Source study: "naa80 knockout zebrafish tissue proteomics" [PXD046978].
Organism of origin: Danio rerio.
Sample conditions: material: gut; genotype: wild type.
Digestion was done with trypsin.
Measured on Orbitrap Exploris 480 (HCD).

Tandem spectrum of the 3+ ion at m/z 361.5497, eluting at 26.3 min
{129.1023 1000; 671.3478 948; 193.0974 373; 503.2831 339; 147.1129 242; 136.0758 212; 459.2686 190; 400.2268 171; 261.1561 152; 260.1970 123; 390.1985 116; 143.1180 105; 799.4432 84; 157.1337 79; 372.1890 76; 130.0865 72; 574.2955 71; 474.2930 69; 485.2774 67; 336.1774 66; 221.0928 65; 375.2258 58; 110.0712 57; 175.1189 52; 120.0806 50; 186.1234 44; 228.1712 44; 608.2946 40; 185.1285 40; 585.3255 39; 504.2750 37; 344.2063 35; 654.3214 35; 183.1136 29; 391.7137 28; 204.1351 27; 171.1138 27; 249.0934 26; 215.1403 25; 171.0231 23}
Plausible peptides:
1. IAVKPDGVQR - highly likely
2. LAVKPDGVQR - less likely
Modifications: none | Precursor error: +2.7 ppm | Measured neutral mass: 1081.627 Da | Order not shown by the fragments: G7-Q9
Marked peaks (best match): 175.1189 [y1], 459.2686 [y4], 574.2955 [y5], 671.3478 [y6], 336.1774 [y6(2+)], 799.4432 [y7], 400.2268 [y7(2+)], 485.2774 [y9(2+)], 185.1285 [b2], 654.3214 [y6-NH3], 391.7137 [y7-NH3(2+)], 157.1337 [a2]